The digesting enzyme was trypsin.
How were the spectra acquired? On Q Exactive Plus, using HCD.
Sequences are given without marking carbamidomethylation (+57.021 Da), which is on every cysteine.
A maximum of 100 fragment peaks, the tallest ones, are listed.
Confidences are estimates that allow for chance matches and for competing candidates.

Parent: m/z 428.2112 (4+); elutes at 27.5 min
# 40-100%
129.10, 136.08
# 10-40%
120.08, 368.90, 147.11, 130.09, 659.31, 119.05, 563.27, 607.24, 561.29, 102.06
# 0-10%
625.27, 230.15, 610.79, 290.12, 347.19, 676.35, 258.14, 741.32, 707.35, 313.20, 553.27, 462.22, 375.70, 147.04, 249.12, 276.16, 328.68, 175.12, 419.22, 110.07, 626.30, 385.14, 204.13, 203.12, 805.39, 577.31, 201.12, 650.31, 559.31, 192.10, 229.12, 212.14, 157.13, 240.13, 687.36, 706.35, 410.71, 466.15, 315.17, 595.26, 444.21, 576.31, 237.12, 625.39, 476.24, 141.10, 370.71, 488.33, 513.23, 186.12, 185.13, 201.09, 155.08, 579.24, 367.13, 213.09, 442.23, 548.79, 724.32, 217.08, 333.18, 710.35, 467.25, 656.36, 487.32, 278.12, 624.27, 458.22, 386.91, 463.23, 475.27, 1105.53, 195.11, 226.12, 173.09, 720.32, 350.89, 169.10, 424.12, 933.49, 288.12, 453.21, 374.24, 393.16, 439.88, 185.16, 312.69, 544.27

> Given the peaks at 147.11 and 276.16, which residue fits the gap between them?
The spacing comes out at 129.05. That corresponds to glutamate (E), residue mass 129.04.

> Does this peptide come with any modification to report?
Yep: deamidation on N5.

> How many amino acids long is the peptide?
15 residues long.

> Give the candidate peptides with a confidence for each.
YTKPN(deam)GDKELSEAEK (confidence 99%)

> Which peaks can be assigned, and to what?
147.11: y(1)+, 276.16: y(2)+, 347.19: y(3)+, 476.24: y(4)+, 563.27: y(5)+, 676.35: y(6)+, 805.39: y(7)+, 933.49: y(8)+, 467.25: y(8)++, 1105.53: y(10)+, 553.27: y(10)++, 610.79: y(11)++, 659.31: y(12)++, 439.88: y(12)+++, 129.10: y(1)-H2O+, 130.09: y(1)-NH3+, 258.14: y(2)-H2O+, 458.22: y(4)-H2O+, 544.27: y(10)-H2O++, 650.31: y(12)-H2O++, 237.12: a(2)+, 288.12: internal SEA, 385.14: internal PN(deam)GD, 442.23: internal TKPN(deam), 513.23: internal PN(deam)GDK, 102.06: immonium E, 136.08: immonium Y

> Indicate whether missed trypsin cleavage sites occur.
No cut occurred after K8, so the count is 1.

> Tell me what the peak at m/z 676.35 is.
Ion: y(6)+. m/z: 676.35. Corresponds to the last 6 residues (LSEAEK), charge 1+.

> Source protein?
Protein O-GlcNAcase (OGA, O60502), residues 805 to 819.